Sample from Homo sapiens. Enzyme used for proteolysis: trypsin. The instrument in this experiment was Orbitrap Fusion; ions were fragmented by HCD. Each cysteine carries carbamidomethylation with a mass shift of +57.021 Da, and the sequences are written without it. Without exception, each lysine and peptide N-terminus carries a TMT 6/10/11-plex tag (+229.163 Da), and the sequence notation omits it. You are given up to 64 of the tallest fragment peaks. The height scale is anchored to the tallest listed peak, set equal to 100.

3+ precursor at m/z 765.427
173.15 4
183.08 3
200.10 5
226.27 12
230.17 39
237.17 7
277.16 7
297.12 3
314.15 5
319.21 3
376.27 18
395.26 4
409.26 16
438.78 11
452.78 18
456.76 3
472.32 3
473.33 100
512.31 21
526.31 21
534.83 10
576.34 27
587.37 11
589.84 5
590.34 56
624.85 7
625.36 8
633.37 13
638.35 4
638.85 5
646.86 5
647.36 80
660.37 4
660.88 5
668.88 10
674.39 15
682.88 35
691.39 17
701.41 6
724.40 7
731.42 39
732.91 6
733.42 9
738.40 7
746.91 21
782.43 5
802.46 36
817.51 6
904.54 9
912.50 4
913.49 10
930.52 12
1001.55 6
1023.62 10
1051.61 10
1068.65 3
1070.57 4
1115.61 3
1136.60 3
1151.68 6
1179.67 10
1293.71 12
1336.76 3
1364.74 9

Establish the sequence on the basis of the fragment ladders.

For precursor m/z 765.427 and charge 3+: neutral mass 2293.259 Da.

y ions, from the C-terminus, starting at water plus a proton (19.018):
y1 376.27: +357.25 = K(+229.16)
y2 473.33: +97.06 = P
y3 587.37: +114.04 = N
y4 674.39: +87.02 = S
y5 731.42: +57.03 = G
y6 802.46: +71.04 = A
y7 930.52: +128.06 = Q
y8 1001.55: +71.03 = A
y9 1115.61: +114.06 = N
From the end of the y ladder to the whole peptide (MH+): 1178.66 = a gap that this step does not resolve

b series, read from the N-terminus, beginning at a proton (1.007):
b? 817.51: +816.50 = a gap that this step does not resolve
b? 904.54: +87.03 = S
b? 1051.61: +147.07 = F
b? 1179.67: +128.06 = Q
b? 1293.71: +114.04 = N
b? 1364.74: +71.03 = A

So far the sequence reads [816.50 Da]SFQNAQAGSNPK, with masses in place of the unread parts.

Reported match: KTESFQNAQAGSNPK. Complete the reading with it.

The gap of 816.50 is [TMT6plex]-K[TMT6plex]TE, calculated 816.511.
The peptide's calculated mass is 2293.263 Da.

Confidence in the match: confident, 99%
Peak identities:
376.27,y1
473.33,y2
237.17,y2(2+)
587.37,y3
674.39,y4
731.42,y5
802.46,y6
930.52,y7
1001.55,y8
1115.61,y9
817.51,b3
409.26,b3(2+)
904.54,b4
452.78,b4(2+)
1051.61,b5
526.31,b5(2+)
1179.67,b6
590.34,b6(2+)
1293.71,b7
647.36,b7(2+)
1364.74,b8
682.88,b8(2+)
746.91,b9(2+)
782.43,b10(2+)
912.50,y7-18
913.49,y7-17
456.76,y7-18(2+)
638.35,b7-18(2+)
638.85,b7-17(2+)
738.40,b9-17(2+)
1023.62,a5
1151.68,a6
1336.76,a8
200.10,int AQ
314.15,int QNA
230.17,whole tag